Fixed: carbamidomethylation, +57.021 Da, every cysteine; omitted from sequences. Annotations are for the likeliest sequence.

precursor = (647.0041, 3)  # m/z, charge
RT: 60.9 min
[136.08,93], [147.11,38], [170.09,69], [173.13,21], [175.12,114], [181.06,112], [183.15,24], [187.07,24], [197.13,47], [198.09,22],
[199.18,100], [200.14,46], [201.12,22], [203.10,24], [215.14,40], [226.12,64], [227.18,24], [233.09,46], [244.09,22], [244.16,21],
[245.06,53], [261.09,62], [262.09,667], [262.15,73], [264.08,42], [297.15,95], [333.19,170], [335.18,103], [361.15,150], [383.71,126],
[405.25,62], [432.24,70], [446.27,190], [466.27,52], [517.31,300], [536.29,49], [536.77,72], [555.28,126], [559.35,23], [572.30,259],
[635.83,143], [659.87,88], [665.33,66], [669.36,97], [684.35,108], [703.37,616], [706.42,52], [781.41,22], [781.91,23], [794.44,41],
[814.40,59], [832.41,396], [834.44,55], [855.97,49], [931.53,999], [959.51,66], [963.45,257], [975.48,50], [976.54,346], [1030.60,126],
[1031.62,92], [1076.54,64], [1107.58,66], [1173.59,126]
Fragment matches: y1 at 175.12, internal EG at 187.07, internal LT-H2O at 197.13, internal LT at 215.14, b2-H2O at 226.12, internal ME-CO at 233.09, internal ME at 261.09, y2 at 262.15, y3 at 333.19, b6^2 at 335.18, b7^2 at 383.71, internal PPPL at 405.25, b8^2 at 432.24, y4 at 446.27, y5 at 517.31, internal PPPLM at 536.29, b5-NH3 at 555.28, b5 at 572.30, y12^2 at 635.83, internal PPPLME at 665.33, b6 at 669.36, y13^2 at 684.35, y7 at 703.37, y8-H2O at 814.40, y8 at 832.41, b9-NH3 at 959.51, y9 at 963.45, b9 at 976.54, y10 at 1076.54, b10 at 1107.58, y11 at 1173.59
Best candidate: DKLTNPPPLMEGEALASR, probability 99%
Chemical formula: C83H139N23O28S | Calculated monoisotopic mass: 1937.9881 Da | Matched intensity: 56% | Bond coverage: 12 of 17 | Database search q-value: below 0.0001 | Order not shown by the fragments: D1-N5, G12-E13
Likely also present: NM[+15.9949]VPQFATVIR, charge 2, m/z 646.34; its peaks: b2 at 262.09, b3 at 361.15, y5 at 559.35, y6 at 706.42, y8 at 931.53, y9 at 1030.60

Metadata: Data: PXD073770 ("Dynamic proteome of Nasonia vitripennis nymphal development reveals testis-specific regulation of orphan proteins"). Sample source (organism): Nasonia vitripennis. Proteins were subjected to digestion with trypsin. The mass spectrometer was Q Exactive HF.